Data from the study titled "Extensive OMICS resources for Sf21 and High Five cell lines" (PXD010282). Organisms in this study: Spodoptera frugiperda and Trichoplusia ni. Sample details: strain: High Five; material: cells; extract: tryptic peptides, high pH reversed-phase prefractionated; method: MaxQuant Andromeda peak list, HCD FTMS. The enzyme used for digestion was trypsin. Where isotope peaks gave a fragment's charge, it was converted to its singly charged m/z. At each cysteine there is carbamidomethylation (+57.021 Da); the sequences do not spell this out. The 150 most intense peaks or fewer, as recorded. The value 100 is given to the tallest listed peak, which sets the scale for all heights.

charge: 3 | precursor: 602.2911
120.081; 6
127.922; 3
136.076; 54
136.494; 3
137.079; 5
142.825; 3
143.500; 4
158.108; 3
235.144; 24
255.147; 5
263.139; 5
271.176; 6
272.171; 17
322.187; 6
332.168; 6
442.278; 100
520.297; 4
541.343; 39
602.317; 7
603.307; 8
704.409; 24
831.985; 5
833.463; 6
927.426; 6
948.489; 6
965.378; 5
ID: YVTTFNMDEYVGLPR (99%)
Modifications: none
Formula: C82H121N19O25S
Backbone bonds with an ion: 7 of 14
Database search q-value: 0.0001
Order not fixed by the main ion series: Y1-V2, T3-M7, G12-L13, P14-R15
Explained peaks: 442.278 [y4+], 136.076 [imm. Y], 541.343 [y5+], 704.409 [y6+], 235.144 [a2+], 272.171 [y2+], 833.463 [y7+], 948.489 [y8+], 120.081 [imm. F], 271.176 [y5++], 263.139 [b2+], 255.147 [y2-NH3+], 137.079 [imm. Y M+1]